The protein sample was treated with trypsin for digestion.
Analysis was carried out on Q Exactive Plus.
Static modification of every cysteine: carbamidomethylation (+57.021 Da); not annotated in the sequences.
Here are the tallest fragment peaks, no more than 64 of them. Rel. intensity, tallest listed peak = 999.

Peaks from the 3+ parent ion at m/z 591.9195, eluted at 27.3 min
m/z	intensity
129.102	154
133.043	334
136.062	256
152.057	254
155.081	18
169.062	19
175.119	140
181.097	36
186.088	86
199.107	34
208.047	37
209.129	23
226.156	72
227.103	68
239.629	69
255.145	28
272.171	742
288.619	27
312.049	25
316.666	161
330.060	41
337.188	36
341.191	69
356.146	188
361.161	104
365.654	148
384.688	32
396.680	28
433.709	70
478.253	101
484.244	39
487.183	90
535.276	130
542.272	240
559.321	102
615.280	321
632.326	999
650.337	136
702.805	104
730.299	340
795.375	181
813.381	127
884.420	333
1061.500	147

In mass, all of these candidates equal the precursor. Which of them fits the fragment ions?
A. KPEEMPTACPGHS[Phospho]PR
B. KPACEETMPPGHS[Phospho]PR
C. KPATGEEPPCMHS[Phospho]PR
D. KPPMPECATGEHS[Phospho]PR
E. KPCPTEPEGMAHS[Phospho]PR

Answer: A
In terms of matched b and y ions, the counts are 10 for A, 6 for B, 4 for C, 4 for D and 4 for E.

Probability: 99%
Ion assignments:
133.043 → imm. C(cam)
155.081 → int. PG
175.119 → y1
181.097 → int. PT-18
199.107 → int. PT
209.129 → b2-17
226.156 → b2
227.103 → int. PE
239.629 → y4-98^2
255.145 → y2-17
272.171 → y2
288.619 → y4^2
316.666 → y6-98^2
337.188 → b3-18
341.191 → y3-98
356.146 → int. PEE
365.654 → y6^2
396.680 → y7-98^2
433.709 → b8-18^2
478.253 → y4-98
484.244 → b4
487.183 → int. PEEM
535.276 → y5-98
615.280 → b5
632.326 → y6-98
702.805 → b13-98^2
730.299 → y6
795.375 → b7-18
813.381 → b7
884.420 → b8
1061.500 → y10-98